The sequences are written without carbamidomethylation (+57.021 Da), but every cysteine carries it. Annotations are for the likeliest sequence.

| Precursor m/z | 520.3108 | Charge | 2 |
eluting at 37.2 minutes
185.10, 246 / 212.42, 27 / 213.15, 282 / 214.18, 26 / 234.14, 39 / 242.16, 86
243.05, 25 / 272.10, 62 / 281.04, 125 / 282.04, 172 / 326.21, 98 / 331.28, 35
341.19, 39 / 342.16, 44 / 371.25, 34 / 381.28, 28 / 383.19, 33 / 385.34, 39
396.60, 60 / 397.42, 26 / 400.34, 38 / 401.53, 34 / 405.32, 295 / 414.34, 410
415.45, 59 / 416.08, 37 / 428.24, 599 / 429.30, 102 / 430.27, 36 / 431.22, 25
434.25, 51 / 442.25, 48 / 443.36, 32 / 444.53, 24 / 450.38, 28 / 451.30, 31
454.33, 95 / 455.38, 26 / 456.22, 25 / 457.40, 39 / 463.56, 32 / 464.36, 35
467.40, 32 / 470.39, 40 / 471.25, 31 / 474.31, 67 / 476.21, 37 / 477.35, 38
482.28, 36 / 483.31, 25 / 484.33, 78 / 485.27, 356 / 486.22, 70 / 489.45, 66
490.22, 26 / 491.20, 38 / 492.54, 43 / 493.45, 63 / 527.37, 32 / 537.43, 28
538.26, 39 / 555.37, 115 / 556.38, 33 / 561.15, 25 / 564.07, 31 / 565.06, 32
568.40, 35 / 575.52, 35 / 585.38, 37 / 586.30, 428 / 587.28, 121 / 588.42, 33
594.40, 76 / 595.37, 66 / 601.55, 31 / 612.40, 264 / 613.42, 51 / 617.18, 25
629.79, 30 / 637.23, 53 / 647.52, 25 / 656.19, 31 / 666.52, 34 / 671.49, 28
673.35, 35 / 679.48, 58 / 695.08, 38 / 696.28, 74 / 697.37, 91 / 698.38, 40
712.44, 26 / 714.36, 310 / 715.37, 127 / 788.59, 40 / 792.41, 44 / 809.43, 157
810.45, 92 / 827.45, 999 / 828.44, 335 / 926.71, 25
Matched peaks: 234.14 -> y2, 331.28 -> y3, 428.24 -> y4, 485.27 -> y5, 586.30 -> y6, 714.36 -> y7, 827.45 -> y8, 414.34 -> y8 2+, 213.15 -> b2, 326.21 -> b3, 454.33 -> b4, 555.37 -> b5, 612.40 -> b6, 697.37 -> y7-NH3, 809.43 -> y8-H2O, 405.32 -> y8-H2O 2+, 594.40 -> b6-H2O, 185.10 -> a2, 429.30 -> y4 iso1, 455.38 -> b4 iso1, 486.22 -> y5 iso1, 556.38 -> b5 iso1, 587.28 -> y6 iso1, 613.42 -> b6 iso1, 698.38 -> y7-NH3 iso1, 715.37 -> y7 iso1, 828.44 -> y8 iso1
Assignment: LVLQTGPPSK
Chance of being right: 99%
Elemental formula: C47H82N12O14
Backbone bonds with an ion: 7 of 9
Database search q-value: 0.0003
From protein: Transmembrane protein, conserved (TCDM_00956, V5BVE6)
Position in protein: 1620-1629
Organism: Trypanosoma cruzi
Measured neutral mass: 1038.607 Da

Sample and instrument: The sample comes from Trypanosoma cruzi Dm28c. Sample details: strain: Dm28c; treatment: pull-down bait TcSub2. Cleaved with trypsin. For these measurements the instrument was LTQ Orbitrap XL ETD. The fragment scans are low resolution (about ±0.5 m/z).